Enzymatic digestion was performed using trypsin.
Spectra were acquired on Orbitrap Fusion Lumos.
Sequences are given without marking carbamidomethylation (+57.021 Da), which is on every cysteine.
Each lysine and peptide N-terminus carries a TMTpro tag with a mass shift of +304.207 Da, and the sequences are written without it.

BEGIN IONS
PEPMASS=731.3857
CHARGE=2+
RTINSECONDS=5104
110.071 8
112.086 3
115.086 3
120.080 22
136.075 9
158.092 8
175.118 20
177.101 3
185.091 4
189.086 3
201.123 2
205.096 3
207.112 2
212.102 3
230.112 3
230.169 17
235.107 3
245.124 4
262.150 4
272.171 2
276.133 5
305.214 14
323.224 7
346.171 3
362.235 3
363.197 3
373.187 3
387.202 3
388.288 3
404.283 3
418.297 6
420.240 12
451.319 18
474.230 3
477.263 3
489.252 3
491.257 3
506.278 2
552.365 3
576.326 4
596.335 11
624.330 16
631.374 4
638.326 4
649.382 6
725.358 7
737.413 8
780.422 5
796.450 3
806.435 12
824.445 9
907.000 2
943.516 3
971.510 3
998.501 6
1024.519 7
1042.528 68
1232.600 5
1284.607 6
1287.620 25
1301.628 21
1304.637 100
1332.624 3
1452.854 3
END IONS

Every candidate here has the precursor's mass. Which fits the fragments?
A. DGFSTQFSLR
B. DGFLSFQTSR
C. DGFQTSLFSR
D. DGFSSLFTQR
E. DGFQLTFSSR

B, that is, DGFLSFQTSR. In terms of matched b and y ions, the counts are 5 for A, 13 for B, 6 for C, 5 for D and 6 for E.

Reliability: 99%
Fragment matches: 175.118 -> y(1), 262.150 -> y(2), 363.197 -> y(3), 491.257 -> y(4), 638.326 -> y(5), 725.358 -> y(6), 1042.528 -> y(9), 420.240 -> b(1), 477.263 -> b(2), 624.330 -> b(3), 737.413 -> b(4), 824.445 -> b(5), 971.510 -> b(6), 158.092 -> y(1)-NH3, 245.124 -> y(2)-NH3, 346.171 -> y(3)-NH3, 474.230 -> y(4)-NH3, 1024.519 -> y(9)-H2O, 806.435 -> b(5)-H2O, 596.335 -> a(3), 796.450 -> a(5), 943.516 -> a(6), 177.101 -> GF-CO internal, 189.086 -> TS internal, 201.123 -> LS internal, 205.096 -> GF internal, 207.112 -> SF-CO internal, 212.102 -> QT-H2O internal, 230.112 -> QT internal, 235.107 -> SF internal, 276.133 -> FQ internal, 112.086 -> R-NH3 immonium, 120.080 -> F immonium, 305.214 -> whole tag